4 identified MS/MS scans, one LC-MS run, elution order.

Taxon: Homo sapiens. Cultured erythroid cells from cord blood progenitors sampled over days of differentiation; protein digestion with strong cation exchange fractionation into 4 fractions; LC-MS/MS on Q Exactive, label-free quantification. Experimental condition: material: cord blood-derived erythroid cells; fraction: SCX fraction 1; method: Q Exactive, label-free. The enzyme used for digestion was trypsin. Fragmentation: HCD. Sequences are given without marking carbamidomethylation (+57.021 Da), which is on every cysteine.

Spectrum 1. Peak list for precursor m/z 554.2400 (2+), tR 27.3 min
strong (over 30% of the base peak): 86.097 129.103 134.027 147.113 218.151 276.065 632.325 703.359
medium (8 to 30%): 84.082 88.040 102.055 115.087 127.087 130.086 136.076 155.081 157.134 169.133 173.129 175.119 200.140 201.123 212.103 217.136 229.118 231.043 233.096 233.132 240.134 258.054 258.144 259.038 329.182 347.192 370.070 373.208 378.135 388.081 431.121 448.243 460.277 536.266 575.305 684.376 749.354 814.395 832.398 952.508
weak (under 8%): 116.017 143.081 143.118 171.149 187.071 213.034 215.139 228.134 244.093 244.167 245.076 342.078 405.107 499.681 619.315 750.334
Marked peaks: {"86.097": "imm. L/I", "632.325": "y6", "703.359": "y7", "218.151": "y2", "276.065": "b2", "147.113": "y1", "129.103": "y1-H2O", "259.038": "b2-NH3", "388.081": "b3-NH3", "258.054": "b2-H2O", "832.398": "y8", "84.082": "imm. K-NH3", "201.123": "y2-NH3", "102.055": "imm. E", "200.140": "y2-H2O", "347.192": "y3", "229.118": "int DI", "130.086": "y1-NH3", "814.395": "y8-H2O", "575.305": "y5", "460.277": "y4", "88.040": "imm. D", "329.182": "y3-H2O", "405.107": "b3", "245.076": "int N[+0.9840]E", "244.093": "int AGD"}
Possible peptides: {"CN[+0.9840]EAGDIEAK": "probable, 90%"}
Chemical formula: C43H70N12O20S
Explained intensity: 58%
Source protein: Protein FRG1 (FRG1, Q14331)

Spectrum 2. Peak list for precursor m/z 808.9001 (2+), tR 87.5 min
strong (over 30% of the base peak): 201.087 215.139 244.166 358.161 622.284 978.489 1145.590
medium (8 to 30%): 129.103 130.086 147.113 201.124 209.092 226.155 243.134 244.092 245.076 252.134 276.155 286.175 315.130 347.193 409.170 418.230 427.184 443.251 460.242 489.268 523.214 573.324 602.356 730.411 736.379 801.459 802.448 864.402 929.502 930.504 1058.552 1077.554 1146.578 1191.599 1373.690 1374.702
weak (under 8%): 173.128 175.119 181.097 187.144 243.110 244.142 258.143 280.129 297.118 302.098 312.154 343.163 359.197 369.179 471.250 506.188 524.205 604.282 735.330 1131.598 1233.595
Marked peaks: {"358.161": "b3", "215.139": "a2", "1145.590": "y11", "243.134": "b2", "418.230": "y4", "147.113": "y1", "347.193": "y3", "129.103": "y1-H2O", "801.459": "y8", "489.268": "y5", "1058.552": "y10", "930.504": "y9", "130.086": "y1-NH3", "1374.702": "y13 iso1", "1373.690": "y13", "443.251": "a4", "602.356": "y6", "730.411": "y7", "276.155": "y2", "258.143": "y2-H2O", "343.163": "int AAAE", "471.250": "b4"}
Possible peptides: {"IEDLSQEAQLAAAEK as its M+1 isotope": "probable, 90%"}
Chemical formula: C68H114N18O27
Explained intensity: 41%
Source protein: Putative nascent polypeptide-associated complex subunit alpha-like protein (NACA4P, Q9BZK3)

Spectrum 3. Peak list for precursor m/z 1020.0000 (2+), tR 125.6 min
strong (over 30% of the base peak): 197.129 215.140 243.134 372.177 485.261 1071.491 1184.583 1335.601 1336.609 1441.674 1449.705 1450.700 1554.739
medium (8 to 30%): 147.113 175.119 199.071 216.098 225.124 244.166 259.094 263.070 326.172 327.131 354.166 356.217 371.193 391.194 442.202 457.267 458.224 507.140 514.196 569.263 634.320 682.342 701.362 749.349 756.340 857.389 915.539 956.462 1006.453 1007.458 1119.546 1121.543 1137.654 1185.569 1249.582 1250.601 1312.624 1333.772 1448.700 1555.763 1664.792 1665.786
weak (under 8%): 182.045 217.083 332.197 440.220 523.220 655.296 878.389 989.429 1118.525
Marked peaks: {"372.177": "b3", "243.134": "b2", "485.261": "b4", "215.140": "a2", "1071.491": "y9", "1441.674": "y12", "1184.583": "y10", "1554.739": "y13", "225.124": "b2-H2O", "857.389": "y7", "354.166": "b3-H2O", "371.193": "int IEQ", "956.462": "y8", "356.217": "int EII", "1312.624": "y11", "147.113": "y1", "457.267": "a4", "756.340": "y6", "655.296": "y5"}
Possible peptides: {"IQ[+0.9840]EIIEQLDVTTSEYEK": "probable, 90%"}
Chemical formula: C89H143N19O35
Explained intensity: 43%
Source protein: 60 kDa heat shock protein, mitochondrial (HSPD1, P10809)

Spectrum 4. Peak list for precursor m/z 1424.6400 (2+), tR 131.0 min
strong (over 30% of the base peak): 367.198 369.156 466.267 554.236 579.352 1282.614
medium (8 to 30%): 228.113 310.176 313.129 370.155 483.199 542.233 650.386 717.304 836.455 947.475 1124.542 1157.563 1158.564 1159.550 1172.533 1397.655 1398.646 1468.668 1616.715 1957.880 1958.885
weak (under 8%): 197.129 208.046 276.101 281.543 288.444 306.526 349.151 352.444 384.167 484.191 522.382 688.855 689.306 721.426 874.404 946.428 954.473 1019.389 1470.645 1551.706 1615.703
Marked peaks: {"367.198": "y3", "466.267": "y4", "579.352": "y5", "1282.614": "y12", "650.386": "y6", "1468.668": "y14", "310.176": "y2", "836.455": "y8", "947.475": "y9-NH3", "1124.542": "y10", "721.426": "y7", "349.151": "int NAY"}
Possible peptides: {"MAGWNAYIDNLMADGTCQDAAIVGYK": "probable, 90%"}
Chemical formula: C123H186N32O40S3
Explained intensity: 42%
Source protein: Profilin-1 (PFN1, P07737)